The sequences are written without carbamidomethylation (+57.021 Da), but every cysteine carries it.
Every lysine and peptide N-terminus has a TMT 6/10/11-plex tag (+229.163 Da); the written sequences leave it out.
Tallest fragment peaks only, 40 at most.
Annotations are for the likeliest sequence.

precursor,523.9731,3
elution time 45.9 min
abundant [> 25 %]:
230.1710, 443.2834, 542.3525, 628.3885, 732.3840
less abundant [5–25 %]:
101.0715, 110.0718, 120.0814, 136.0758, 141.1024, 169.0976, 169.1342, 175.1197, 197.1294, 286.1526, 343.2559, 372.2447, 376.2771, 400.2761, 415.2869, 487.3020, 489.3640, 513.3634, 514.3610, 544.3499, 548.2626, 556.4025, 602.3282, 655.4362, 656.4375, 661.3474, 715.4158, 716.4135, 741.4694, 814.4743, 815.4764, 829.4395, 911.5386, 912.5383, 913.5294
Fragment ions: 175.1197 [y1 +R], 548.2626 [y4 +NMQ], 661.3474 [y5 +L], 732.3840 [y6 +A], 829.4395 [y7 +P], 343.2559 [b1 +I], 400.2761 [b2 +G], 513.3634 [b3 +L], 628.3885 [b4 +D], 741.4694 [b5 +L], 286.1526 [y2-17], 101.0715 [immonium Q], 230.1710 [tag ion]
Rank 1: IGLDLPALNMQR
Certainty: 0.99
PTMs: only the fixed ones; Elemental formula: C66[13C]4H121N18[15N]O19S; Error: +4.0 ppm; Cleavages seen: 9 of 11; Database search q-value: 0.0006; Source protein: Myeloperoxidase (MPO, P05164); Protein positions: 579-590; Taxon: Homo sapiens; Neutral mass: 1568.897 Da; Order taken from the database: N9-Q11

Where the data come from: Sample from Homo sapiens. Conditions of this sample: run type: fraction series; material: synovial tissue; mixed groups: rheumatoid arthritis pools and osteoarthritis pools; extract: high pH reversed-phase peptide fraction. Protein digestion was performed with trypsin. Spectra were acquired by HCD fragmentation; the instrument was Q Exactive.